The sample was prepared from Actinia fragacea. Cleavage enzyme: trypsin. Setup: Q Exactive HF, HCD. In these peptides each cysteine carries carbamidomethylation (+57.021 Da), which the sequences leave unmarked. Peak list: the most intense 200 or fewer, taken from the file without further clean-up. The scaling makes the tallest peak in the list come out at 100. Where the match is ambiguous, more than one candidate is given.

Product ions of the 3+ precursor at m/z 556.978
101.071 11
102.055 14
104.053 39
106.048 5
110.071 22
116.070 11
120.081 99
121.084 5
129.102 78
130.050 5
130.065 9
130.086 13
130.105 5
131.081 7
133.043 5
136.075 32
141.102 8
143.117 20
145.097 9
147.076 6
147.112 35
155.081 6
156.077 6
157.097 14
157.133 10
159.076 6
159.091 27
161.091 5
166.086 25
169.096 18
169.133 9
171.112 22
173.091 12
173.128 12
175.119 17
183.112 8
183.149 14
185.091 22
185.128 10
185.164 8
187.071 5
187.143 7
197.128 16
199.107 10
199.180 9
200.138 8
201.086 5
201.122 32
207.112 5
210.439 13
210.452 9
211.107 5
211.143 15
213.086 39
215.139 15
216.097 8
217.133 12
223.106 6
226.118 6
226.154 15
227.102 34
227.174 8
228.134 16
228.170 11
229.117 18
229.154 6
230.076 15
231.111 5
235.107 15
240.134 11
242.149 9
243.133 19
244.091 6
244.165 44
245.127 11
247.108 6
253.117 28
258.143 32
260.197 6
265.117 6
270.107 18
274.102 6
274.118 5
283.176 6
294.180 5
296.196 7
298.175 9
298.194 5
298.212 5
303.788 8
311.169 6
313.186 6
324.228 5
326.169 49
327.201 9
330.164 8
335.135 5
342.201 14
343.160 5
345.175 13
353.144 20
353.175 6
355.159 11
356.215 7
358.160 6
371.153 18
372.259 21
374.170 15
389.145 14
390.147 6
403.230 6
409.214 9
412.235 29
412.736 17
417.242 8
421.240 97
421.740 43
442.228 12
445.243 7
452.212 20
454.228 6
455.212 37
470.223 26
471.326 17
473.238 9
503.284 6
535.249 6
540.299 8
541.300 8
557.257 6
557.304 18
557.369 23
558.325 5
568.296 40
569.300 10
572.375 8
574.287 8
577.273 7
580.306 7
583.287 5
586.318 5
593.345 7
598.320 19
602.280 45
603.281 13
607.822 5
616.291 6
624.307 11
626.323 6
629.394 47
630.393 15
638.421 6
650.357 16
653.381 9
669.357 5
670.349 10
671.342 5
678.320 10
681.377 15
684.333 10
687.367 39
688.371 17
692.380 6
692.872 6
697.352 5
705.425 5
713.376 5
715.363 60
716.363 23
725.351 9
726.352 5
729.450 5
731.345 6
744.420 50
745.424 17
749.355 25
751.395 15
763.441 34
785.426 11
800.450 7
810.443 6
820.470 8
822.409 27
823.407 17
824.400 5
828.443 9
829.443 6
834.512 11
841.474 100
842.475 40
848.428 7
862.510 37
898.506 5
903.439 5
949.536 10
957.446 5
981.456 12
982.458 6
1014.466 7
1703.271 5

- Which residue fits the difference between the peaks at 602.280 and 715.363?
  Subtraction gives 113.083, which matches the residue mass of leucine or isoleucine (L/I) (113.084).

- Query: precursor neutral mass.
  The m/z less the proton mass (1.00728), all multiplied by 3, is 1667.912 Da.

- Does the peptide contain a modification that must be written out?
  No, there is none to report.

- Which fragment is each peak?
  imm. E 102.055
imm. F 120.081
imm. F iso1 121.084
y1-H2O 129.102
y1-NH3 130.086
y1 147.112
a2 217.133
y2-H2O 226.154
internal GTV-H2O 240.134
y2 244.165
b2 245.127
internal GTV 258.143
internal PDG 270.107
internal DGT 274.102
internal LLP 324.228
internal PEV 326.169
internal VEL 342.201
internal ELL 356.215
internal EVE 358.160
internal PDGT 371.153
y3 372.259
b3 374.170
y8-H2O++ 412.235
y8-H2O++ iso1 412.736
y8++ 421.240
y8++ iso1 421.740
a4 445.243
internal PEVE 455.212
internal PDGTV 470.223
y4 471.326
b4 473.238
internal PEVEL 568.296
internal PEVEL iso1 569.300
y5 572.375
a5 574.287
internal PDGTVK 598.320
b5 602.280
b5 iso1 603.281
y6 629.394
y6 iso1 630.393
internal PEVELL 681.377
a6 687.367
a6 iso1 688.371
b6-H2O 697.352
b13++ 713.376
b6 715.363
b6 iso1 716.363
y7 744.420
y7 iso1 745.424
a7 800.450
b7-H2O 810.443
b7 828.443
b7 iso1 829.443
y8 841.474
y8 iso1 842.475

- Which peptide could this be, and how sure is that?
  FPEVELLPDGTVKPK [99%]